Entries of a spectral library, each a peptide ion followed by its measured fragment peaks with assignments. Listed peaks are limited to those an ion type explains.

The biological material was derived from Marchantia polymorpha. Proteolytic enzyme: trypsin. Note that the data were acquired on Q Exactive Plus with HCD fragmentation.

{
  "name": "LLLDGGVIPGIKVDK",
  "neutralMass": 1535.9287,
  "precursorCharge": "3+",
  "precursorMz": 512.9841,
  "peaks": [[129.102, 82, "y1-H2O"], [130.086, 32, "y1-NH3"], [147.113, 53, "y1"], [155.081, 35, "int(PG)"], [199.180, 849, "a2"], [201.123, 57, "int(LD-CO)"], [214.118, 118, "int(GGV)"], [227.175, 457, "b2"], [229.118, 67, "int(LD)"], [230.076, 152, "int(DGG)"], [262.137, 38, "y2"], [268.164, 70, "int(IPG)"], [286.139, 29, "int(LDG)"], [299.207, 51, "int(GIK)"], [327.201, 51, "int(GGVI)"], [329.144, 344, "int(DGGV)"], [342.202, 31, "int(LLD)"], [343.159, 69, "int(LDGG)"], [361.207, 30, "y3"], [369.729, 23, "y7-H2O^2"], [378.733, 237, "y7^2"], [435.272, 46, "y8^2"], [489.302, 66, "y4"], [495.327, 93, "int(PGIKV)"], [541.832, 59, "y11^2"], [599.343, 73, "y12^2"], [602.387, 19, "y5"], [610.355, 110, "int(PGIKVD)"], [640.402, 21, "a7"], [655.884, 59, "y13^2"], [659.408, 79, "y6"], [668.395, 31, "b7"], [712.430, 17, "y14^2"], [738.449, 72, "y7-H2O"], [756.459, 999, "y7"], [869.542, 214, "y8"], [968.611, 20, "y9"], [1025.629, 18, "y10"], [1082.647, 64, "y11"], [1197.673, 41, "y12"]]
}
How sure: firm, 99%

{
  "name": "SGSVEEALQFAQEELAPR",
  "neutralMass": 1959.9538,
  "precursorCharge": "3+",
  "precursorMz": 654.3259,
  "peaks": [[101.071, 276, "immonium Q"], [102.055, 135, "immonium E"], [120.080, 999, "immonium F"], [145.060, 108, "b2"], [169.096, 76, "int(AP)"], [175.119, 227, "y1"], [200.102, 71, "int(AQ)"], [201.123, 99, "int(VE-CO)"], [214.081, 96, "b3-H2O"], [219.111, 72, "int(FA)"], [229.117, 139, "int(VE)"], [232.092, 128, "b3"], [241.081, 100, "int(EE-H2O)"], [242.149, 125, "int(LQ)"], [255.143, 86, "y2-NH3"], [259.090, 67, "int(EE)"], [272.171, 431, "y2"], [313.149, 107, "b4-H2O"], [343.207, 393, "y3"], [412.713, 112, "y7-H2O^2"], [456.289, 278, "y4"], [585.332, 333, "y5"], [586.294, 77, "y10-NH3^2"], [642.269, 166, "b7-H2O"], [660.279, 164, "b7"], [696.355, 60, "y6-H2O"], [714.375, 537, "y6"], [755.354, 74, "b8-H2O"], [773.359, 157, "b8"], [824.418, 68, "y7-H2O"], [825.408, 167, "y7-NH3"], [842.431, 519, "y7"], [883.422, 57, "b9-H2O"], [901.413, 181, "b9"], [913.471, 302, "y8"], [1043.507, 84, "y9-NH3"], [1060.533, 262, "y9"], [1188.598, 68, "y10"]]
}
How sure: firm, 99%

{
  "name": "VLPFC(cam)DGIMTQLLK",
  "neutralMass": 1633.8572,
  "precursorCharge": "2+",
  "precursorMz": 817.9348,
  "peaks": [[101.071, 22, "immonium Q"], [104.053, 22, "immonium M"], [120.081, 78, "immonium F"], [129.102, 40, "y1-H2O"], [130.086, 29, "y1-NH3"], [133.043, 17, "immonium C(cam)"], [147.112, 96, "y1"], [185.164, 209, "a2"], [213.159, 87, "b2"], [217.133, 278, "int(PF-CO)"], [245.128, 195, "int(PF)"], [260.195, 50, "y2"], [308.106, 22, "int(FC(cam))"], [373.278, 30, "y3"], [405.158, 97, "int(PFC(cam))"], [501.337, 31, "y4"], [520.185, 81, "int(PFC(cam)D)"], [577.205, 25, "int(PFC(cam)DG)"], [589.797, 24, "y10^2"], [602.385, 61, "y5"], [663.332, 40, "y11^2"], [690.291, 60, "int(PFC(cam)DGI)"], [702.852, 26, "y12-H2O^2"], [711.857, 999, "y12^2"], [733.424, 141, "y6"], [768.400, 69, "y13^2"], [846.516, 30, "y7"], [903.530, 138, "y8"], [1018.556, 153, "y9"], [1178.587, 308, "y10"], [1325.654, 127, "y11"], [1422.707, 176, "y12"]]
}
How sure: firm, 99%

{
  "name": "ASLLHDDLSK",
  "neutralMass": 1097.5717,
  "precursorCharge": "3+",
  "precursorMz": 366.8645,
  "peaks": [[110.071, 449, "immonium H"], [129.102, 999, "y1-H2O"], [130.086, 392, "y1-NH3"], [131.081, 376, "a2"], [147.112, 677, "y1"], [159.076, 205, "b2"], [234.143, 282, "y2"], [244.165, 181, "a3"], [347.227, 128, "y3"], [357.673, 751, "y6^2"], [364.233, 77, "int(LLH)"], [414.215, 365, "y7^2"], [470.757, 117, "y8^2"], [481.205, 226, "int(LHDD)"], [514.272, 244, "y9^2"], [577.279, 256, "y5"], [714.340, 627, "y6"], [827.418, 232, "y7"]]
}
How sure: firm, 99%

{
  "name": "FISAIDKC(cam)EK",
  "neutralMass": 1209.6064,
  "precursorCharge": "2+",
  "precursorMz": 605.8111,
  "peaks": [[101.108, 24, "immonium K"], [120.081, 517, "immonium F"], [129.102, 111, "y1-H2O"], [130.086, 33, "y1-NH3"], [131.080, 17, "int(SA-CO)"], [133.043, 31, "immonium C(cam)"], [147.112, 70, "y1"], [159.076, 30, "int(SA)"], [201.123, 30, "int(IS)"], [233.164, 999, "a2"], [244.128, 22, "int(DK)"], [258.147, 25, "y2-H2O"], [261.159, 218, "b2"], [272.161, 25, "int(ISA)"], [330.180, 36, "b3-H2O"], [348.194, 35, "b3"], [396.698, 39, "y6^2"], [401.219, 39, "b4-H2O"], [419.227, 29, "b4"], [432.216, 35, "y7^2"], [436.183, 81, "y3"], [475.733, 253, "y8^2"], [523.271, 21, "y9-H2O^2"], [532.273, 128, "y9^2"], [564.279, 127, "y4"], [596.800, 84, "precursor-H2O^2"], [679.306, 158, "y5"], [792.388, 159, "y6"], [863.423, 128, "y7"], [932.446, 27, "y8-H2O"], [950.459, 876, "y8"]]
}
How sure: firm, 99%

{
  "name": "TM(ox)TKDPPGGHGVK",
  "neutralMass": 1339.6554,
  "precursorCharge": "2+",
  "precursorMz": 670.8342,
  "peaks": [[110.071, 25, "immonium H"], [129.102, 131, "y1-H2O"], [147.113, 59, "y1"], [157.097, 44, "int(GV)"], [185.092, 25, "b2-CH4SO"], [212.139, 39, "int(TK-H2O)"], [230.150, 109, "int(TK)"], [246.181, 17, "y2"], [249.090, 197, "b2"], [286.140, 32, "b3-CH4SO"], [303.202, 59, "y3"], [327.167, 35, "int(TKD-H2O)"], [345.178, 43, "int(TKD)"], [350.139, 56, "b3"], [374.709, 22, "y8^2"], [414.237, 26, "b4-CH4SO"], [440.263, 36, "y4"], [460.222, 21, "b4-H2O"], [478.231, 32, "b4"], [503.235, 17, "int(PPGGHG)"], [529.263, 152, "b5-CH4SO"], [537.789, 22, "y11-H2O^2"], [539.241, 31, "b11-H2O^2"], [546.795, 31, "y11^2"], [548.246, 89, "b11^2"], [554.306, 37, "y6"], [575.247, 72, "b5-H2O"], [593.260, 304, "b5"], [597.787, 46, "b12^2"], [620.314, 75, "y12^2"], [638.836, 298, "precursor-CH4SO^2"], [651.357, 54, "y7"], [661.830, 93, "precursor-H2O^2"], [748.409, 999, "y8"], [845.426, 22, "y9-H2O"], [863.439, 130, "y9"], [974.470, 24, "b10-CH4SO"], [991.525, 36, "y10"], [1092.584, 86, "y11"]]
}
How sure: firm, 99%